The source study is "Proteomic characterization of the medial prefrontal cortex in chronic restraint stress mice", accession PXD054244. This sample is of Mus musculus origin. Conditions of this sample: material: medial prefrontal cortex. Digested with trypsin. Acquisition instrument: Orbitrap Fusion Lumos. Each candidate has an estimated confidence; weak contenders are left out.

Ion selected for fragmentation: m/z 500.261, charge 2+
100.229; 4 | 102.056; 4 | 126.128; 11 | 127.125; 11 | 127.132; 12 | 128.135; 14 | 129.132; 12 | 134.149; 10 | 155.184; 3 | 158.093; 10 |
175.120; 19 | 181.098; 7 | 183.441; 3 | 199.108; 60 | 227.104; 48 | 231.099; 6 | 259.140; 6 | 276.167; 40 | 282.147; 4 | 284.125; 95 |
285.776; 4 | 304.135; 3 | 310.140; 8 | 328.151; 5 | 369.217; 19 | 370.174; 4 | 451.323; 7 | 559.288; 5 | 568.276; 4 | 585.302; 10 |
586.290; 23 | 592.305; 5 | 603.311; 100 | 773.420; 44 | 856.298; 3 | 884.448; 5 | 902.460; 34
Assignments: 102.056 is E immonium | 158.093 is y1-NH3 | 175.120 is y1 | 199.108 is a2 | 227.104 is b2 | 231.099 is internal-TE | 259.140 is y2-NH3 | 276.167 is y2 | 284.125 is b3 | 310.140 is internal-PTE-H2O | 328.151 is internal-PTE | 369.217 is internal-GIPT | 585.302 is y5-H2O | 586.290 is y5-NH3 | 603.311 is y5 | 773.420 is y7 | 884.448 is y8-H2O | 902.460 is y8
Match: PEGIPTETR, confident
Theoretical neutral mass: 998.5033 Da
Intensity explained: 81%
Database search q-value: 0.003
Protein: Leucine-rich repeat and immunoglobulin-like domain-containing nogo receptor-interacting protein 1 (Lingo1, Q9D1T0)
Measured neutral mass: 998.507 Da
Peptide ends: one end was not made by the enzyme
Order not shown by the fragments: P5-E7